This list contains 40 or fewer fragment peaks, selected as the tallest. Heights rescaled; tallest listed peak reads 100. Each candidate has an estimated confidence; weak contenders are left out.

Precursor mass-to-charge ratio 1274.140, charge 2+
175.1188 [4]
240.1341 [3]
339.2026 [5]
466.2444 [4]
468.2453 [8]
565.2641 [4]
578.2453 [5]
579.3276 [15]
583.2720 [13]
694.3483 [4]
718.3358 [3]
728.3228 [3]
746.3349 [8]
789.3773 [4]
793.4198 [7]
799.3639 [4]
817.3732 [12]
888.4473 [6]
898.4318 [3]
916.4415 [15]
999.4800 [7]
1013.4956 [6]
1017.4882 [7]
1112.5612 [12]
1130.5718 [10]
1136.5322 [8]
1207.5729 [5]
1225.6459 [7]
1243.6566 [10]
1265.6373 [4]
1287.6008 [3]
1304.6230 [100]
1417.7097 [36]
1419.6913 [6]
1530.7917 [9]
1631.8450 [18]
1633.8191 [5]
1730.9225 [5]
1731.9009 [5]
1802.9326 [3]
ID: (pyro)-QKVEDYAVTILPAGGNDVDLYQR, 99%
PTMs: cyclisation to pyroglutamate on the N-terminus | Calculated mass: 2546.2653 Da | Share of listed intensity explained: 91% | Cleavages seen: 17 of 22 | Species: Akkermansia muciniphila
Fragment matches:
mz,ion
175.12,y1
466.24,y3
579.33,y4
694.35,y5
793.42,y6
1136.53,y10
1207.57,y11
1304.62,y12
1417.71,y13
1530.79,y14
1631.85,y15
240.13,b2
339.20,b3
468.25,b4
583.27,b5
746.33,b6
817.37,b7
916.44,b8
1017.49,b9
1130.57,b10
1243.66,b11
1287.60,y12-NH3
565.26,b5-H2O
728.32,b6-H2O
799.36,b7-H2O
898.43,b8-H2O
999.48,b9-H2O
1112.56,b10-H2O
1225.65,b11-H2O
718.34,a6
789.38,a7
888.45,a8
1265.64,parent-NH3++

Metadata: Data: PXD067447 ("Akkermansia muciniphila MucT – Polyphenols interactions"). The analysed material came from Akkermansia muciniphila ATCC BAA-835. Recorded for this sample: strain: MucT (ATCC BAA-835); material: cells; medium: basal medium; treatment: vehicle control; time: 21 h. The protease here was trypsin. Mass spectrometer Orbitrap Exploris 480, fragmentation HCD.